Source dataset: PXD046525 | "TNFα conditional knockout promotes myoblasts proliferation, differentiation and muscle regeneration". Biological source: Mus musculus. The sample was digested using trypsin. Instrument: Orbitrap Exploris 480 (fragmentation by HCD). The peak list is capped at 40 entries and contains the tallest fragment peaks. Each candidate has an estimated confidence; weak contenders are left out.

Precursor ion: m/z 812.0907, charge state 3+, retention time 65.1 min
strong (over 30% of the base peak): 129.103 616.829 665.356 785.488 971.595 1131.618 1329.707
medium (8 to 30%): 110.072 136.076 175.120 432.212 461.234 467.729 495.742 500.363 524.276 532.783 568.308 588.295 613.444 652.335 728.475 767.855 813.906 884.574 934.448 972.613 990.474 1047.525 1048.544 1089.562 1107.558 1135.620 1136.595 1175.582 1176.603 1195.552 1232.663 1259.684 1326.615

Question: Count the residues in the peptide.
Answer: 21 residues long.

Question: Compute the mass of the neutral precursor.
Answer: The m/z less the proton mass (1.00728), all multiplied by 3, is 2433.250 Da.

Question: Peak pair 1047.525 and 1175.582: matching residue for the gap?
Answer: Subtraction gives 128.057, which matches the residue mass of glutamine (Q) (128.059).

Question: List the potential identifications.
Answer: KTYFAHDALQQC[Carbamidomethyl]SVGDIVLLR (prob. 99%)

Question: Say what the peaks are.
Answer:
175.12 → y1
500.36 → y4
613.44 → y5
728.48 → y6
785.49 → y7
884.57 → y8
971.60 → y9
1131.62 → y10
1259.68 → y11
432.21 → b7^2
934.45 → b8
467.73 → b8^2
1047.53 → b9
524.28 → b9^2
1175.58 → b10
588.30 → b10^2
652.34 → b11^2
110.07 → immonium H
136.08 → immonium Y

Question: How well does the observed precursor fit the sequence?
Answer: The error is +1.2 ppm relative to the theoretical m/z of 812.0898.